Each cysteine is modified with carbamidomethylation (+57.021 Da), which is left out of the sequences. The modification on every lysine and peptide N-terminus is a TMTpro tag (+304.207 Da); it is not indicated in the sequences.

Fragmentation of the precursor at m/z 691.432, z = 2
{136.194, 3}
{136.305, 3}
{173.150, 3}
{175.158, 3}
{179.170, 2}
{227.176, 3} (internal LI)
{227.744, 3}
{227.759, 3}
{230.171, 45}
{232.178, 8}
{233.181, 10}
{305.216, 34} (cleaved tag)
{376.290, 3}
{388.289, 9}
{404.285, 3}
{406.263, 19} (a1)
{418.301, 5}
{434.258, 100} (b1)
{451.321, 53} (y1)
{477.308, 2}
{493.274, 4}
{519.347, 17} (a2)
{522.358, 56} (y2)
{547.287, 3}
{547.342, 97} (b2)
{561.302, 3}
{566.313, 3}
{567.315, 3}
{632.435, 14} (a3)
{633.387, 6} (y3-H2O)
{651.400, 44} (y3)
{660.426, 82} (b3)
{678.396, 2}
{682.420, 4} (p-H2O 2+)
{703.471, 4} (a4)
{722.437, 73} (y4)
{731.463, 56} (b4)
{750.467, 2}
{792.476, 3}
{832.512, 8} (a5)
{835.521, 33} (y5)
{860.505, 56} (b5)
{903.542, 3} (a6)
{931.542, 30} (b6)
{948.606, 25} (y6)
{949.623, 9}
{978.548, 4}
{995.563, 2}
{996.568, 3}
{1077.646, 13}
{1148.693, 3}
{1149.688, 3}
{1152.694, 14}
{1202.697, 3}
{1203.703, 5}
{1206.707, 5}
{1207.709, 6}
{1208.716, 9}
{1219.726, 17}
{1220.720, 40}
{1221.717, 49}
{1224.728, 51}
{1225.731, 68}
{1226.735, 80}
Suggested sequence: ELIAEAK
Match confidence: fair
Alternative assignments: ELLAEAK, speculative
Leucine and isoleucine cannot be told apart here.

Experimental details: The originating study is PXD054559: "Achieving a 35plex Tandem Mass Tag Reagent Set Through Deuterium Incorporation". Source organism: Homo sapiens. Sample conditions: material: cells. Proteins were digested with trypsin. Fragmentation by HCD.